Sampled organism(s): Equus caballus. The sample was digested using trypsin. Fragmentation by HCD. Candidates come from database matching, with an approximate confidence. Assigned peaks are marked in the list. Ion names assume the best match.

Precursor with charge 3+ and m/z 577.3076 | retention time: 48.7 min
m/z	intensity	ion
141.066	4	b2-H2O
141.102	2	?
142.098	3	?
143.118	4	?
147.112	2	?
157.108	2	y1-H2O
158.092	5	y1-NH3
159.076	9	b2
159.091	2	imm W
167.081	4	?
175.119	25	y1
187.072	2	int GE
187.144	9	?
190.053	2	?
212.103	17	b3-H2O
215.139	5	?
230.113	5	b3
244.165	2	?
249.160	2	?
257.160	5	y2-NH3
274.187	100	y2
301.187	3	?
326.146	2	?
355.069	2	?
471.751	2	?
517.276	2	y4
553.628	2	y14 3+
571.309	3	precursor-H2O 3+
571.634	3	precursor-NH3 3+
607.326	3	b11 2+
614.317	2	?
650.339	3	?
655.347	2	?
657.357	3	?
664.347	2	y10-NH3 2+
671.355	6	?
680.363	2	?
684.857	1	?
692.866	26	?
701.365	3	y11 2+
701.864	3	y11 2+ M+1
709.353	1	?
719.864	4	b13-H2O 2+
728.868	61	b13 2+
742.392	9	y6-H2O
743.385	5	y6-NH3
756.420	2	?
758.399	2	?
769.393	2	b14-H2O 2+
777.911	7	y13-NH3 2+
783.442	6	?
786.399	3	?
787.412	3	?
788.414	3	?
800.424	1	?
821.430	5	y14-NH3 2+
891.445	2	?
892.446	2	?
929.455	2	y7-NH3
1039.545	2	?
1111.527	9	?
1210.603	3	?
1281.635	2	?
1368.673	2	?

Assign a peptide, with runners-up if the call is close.
ASAVGERLWSRQDVR (confident, 99%)